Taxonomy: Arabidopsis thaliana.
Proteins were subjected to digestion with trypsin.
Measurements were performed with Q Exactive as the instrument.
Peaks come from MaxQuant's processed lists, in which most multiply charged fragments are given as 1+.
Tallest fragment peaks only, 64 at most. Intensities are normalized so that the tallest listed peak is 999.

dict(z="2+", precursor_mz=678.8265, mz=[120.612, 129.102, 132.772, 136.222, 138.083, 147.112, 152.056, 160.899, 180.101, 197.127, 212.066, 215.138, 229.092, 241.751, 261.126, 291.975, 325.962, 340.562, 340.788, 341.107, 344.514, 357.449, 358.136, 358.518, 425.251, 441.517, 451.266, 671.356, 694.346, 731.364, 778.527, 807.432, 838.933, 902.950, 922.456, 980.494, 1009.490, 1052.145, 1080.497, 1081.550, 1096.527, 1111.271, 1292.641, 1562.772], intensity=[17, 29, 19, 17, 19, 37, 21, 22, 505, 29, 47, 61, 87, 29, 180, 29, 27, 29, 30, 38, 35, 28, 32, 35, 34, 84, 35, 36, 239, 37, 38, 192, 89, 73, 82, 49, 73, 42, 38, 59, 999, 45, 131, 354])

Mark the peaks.
451.266,y3+ +LYR
694.346,y5+ +NE
807.432,y6+ +I
922.456,y7+ +D
1009.490,y8+ +S
1096.527,y9+ +S
261.126,b2+ +LM[Oxidation]
197.127,b2-CH4SO+

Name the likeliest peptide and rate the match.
{"LM[Oxidation]SSDINELYR": "confident, 99%"}

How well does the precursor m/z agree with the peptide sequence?
The calculated m/z equals 678.8268; accordingly, the error equals -0.5 ppm.

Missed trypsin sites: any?
None.

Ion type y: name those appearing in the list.
y3, y5, y6, y7, y8 and y9.